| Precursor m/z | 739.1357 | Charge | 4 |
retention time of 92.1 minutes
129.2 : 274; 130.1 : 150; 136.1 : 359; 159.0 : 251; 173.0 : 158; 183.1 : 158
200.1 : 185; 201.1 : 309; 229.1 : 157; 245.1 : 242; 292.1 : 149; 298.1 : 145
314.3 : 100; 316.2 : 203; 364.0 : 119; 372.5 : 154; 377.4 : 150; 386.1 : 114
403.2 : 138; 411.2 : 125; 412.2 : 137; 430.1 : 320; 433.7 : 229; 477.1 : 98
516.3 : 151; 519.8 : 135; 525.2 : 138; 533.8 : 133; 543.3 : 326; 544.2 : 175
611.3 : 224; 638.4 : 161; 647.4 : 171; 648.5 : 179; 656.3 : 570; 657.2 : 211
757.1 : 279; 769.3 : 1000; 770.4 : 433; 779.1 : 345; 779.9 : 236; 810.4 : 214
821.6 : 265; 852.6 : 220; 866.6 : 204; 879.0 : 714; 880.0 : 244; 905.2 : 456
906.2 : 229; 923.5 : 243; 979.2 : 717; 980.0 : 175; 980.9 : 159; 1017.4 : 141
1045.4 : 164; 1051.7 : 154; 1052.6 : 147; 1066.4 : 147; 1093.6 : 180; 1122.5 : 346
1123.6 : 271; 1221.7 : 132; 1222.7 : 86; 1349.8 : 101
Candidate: EYHILLPMSLDEYQVAQLYMIQKK
Probability correct: 0.99
Alternatives: none
PTMs: none | Formula: C136H213N31O38S2 | Monoisotopic mass: 2952.5129 Da | Precursor mass error: +0.3 ppm | Explained intensity: 56% | Bond coverage: 18 of 23 | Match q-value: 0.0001 | Species: Mus musculus | Neutral mass: 2952.514 Da
Peaks accounted for: Y immonium 136.1, y3 403.2, b3-18 412.2, b3 430.1, b7^2+ 433.7, y4 516.3, b4-18 525.2, b4 543.3, y10^2+ 611.3, b5-18 638.4, y5 647.4, b5 656.3, b5 iso1 657.2, y12^2+ 757.1, b6 769.3, b6 iso1 770.4, y6 810.4, y13^2+ 821.6, b7 or b14^2+ 866.6, y14^2+ 879.0, y7 923.5, y16^2+ 979.2, y8 1051.7, b9-18 1066.4, y9 1122.5, y9 iso1 1123.6, y10 1221.7, y10 iso1 1222.7, y11 1349.8

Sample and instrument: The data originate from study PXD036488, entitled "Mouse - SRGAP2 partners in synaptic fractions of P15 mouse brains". Organism: Mus musculus. The sample: strain: Swiss; material: brain synaptic membrane fraction; time: postnatal day 15; extract: co-immunoprecipitation, on-bead tryptic digest. Digestion enzyme: trypsin. Acquisition details: instrument Orbitrap Fusion, fragmentation HCD. Fragment tolerance: 0.5 m/z.